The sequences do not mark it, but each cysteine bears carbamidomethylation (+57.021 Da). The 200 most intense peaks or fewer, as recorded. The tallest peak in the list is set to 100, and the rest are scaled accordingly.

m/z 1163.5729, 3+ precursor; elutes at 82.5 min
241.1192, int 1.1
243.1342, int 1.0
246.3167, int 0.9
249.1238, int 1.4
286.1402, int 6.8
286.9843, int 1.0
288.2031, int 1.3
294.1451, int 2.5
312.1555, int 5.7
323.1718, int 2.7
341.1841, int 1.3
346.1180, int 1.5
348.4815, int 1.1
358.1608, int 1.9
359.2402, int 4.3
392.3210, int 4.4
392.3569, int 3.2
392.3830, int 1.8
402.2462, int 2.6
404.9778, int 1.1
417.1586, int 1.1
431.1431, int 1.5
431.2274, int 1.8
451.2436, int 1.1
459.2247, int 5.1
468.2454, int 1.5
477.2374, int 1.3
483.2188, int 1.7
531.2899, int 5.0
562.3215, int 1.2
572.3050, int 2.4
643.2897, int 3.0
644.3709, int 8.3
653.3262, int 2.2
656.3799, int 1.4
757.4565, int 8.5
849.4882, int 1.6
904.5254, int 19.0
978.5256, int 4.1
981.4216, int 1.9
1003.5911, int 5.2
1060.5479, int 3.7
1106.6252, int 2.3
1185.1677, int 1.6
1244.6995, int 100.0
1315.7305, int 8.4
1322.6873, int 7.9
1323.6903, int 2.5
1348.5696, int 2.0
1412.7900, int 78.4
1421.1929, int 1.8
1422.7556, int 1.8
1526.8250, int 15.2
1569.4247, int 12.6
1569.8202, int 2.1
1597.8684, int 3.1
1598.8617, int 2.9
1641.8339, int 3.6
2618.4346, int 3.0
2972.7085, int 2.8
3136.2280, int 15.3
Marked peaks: 286.1402 is b3, 359.2402 is y3, 643.2897 is b6, 653.3262 is y11-NH3(2+), 849.4882 is y7, 978.5256 is y8, 1106.6252 is y9, 1322.6873 is y11, 1323.6903 is y11 iso1, 1641.8339 is y14
Best candidate: DAVIDELLEYVDKDNDGYVSEKEYLVDLAR
Certainty: probable, 90%
Modifications: none | Elemental formula: C154H238N36O56 | Matched intensity: 10% | Protein's organism: Schistosoma mansoni | Observed mass: 3487.697 Da
Probable second peptide in the scan: EVTFLNDCVGPDVVNACANPAPGSVFLLENLR/3 at m/z 1163.24, with 288.2031 is y2, 402.2462 is y3, 477.2374 is b4, 531.2899 is y4, 644.3709 is y5, 757.4565 is y6, 904.5254 is y7, 1003.5911 is y8, 1244.6995 is y11, 1315.7305 is y12, 1412.7900 is y13, 1526.8250 is y14, 1597.8684 is y15

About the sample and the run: Biological source: Schistosoma mansoni. Experimental condition: material: esophageal fragment; time: adult, 45 days after mouse infection. The protease here was trypsin.